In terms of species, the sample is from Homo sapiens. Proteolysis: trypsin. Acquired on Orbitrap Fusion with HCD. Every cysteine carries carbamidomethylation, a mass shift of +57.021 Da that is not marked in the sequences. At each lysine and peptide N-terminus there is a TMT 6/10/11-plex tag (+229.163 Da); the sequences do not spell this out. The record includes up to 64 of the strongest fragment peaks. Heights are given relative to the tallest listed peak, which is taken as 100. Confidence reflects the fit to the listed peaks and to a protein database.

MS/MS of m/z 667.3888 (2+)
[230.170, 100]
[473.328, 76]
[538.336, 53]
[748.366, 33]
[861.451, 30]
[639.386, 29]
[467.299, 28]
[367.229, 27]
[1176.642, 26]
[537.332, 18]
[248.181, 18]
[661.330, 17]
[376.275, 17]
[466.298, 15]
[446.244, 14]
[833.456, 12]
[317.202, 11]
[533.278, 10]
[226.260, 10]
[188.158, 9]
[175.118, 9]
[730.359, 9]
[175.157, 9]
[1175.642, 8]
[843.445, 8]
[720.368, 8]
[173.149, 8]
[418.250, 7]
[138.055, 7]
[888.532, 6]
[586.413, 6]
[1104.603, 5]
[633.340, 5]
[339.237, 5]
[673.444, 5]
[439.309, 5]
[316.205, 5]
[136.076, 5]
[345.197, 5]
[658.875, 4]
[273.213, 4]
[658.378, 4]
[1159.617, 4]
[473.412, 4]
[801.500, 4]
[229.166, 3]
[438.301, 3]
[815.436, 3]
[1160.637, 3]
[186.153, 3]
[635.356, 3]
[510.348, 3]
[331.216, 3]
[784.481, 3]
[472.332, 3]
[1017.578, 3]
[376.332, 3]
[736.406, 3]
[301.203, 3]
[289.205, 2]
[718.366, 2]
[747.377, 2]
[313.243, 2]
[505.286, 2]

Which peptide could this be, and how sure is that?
{"SESQSLPK": "99%"}

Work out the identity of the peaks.
- 230.170: intact tag
- 289.205: a1
- 317.202: b1
- 376.275: y1
- 418.250: a2
- 446.244: b2
- 473.328: y2
- 505.286: a3
- 533.278: b3
- 586.413: y3
- 633.340: a4
- 658.378: precursor-H2O^2
- 658.875: precursor-NH3^2
- 661.330: b4
- 673.444: y4
- 720.368: a5
- 730.359: b5-H2O
- 748.366: b5
- 784.481: y5-NH3
- 801.500: y5
- 833.456: a6
- 843.445: b6-H2O
- 861.451: b6
- 888.532: y6
- 1017.578: y7

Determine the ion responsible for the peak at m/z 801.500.
That peak, m/z 801.500, is y5: the last 5 residues (QSLPK), charge 1+.

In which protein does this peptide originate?
RAD51-associated protein 1 (RAD51AP1, Q96B01), residues 270 to 277.

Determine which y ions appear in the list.
y1, y2, y3, y4, y5, y6 and y7.

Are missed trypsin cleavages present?
Missed sites: 0.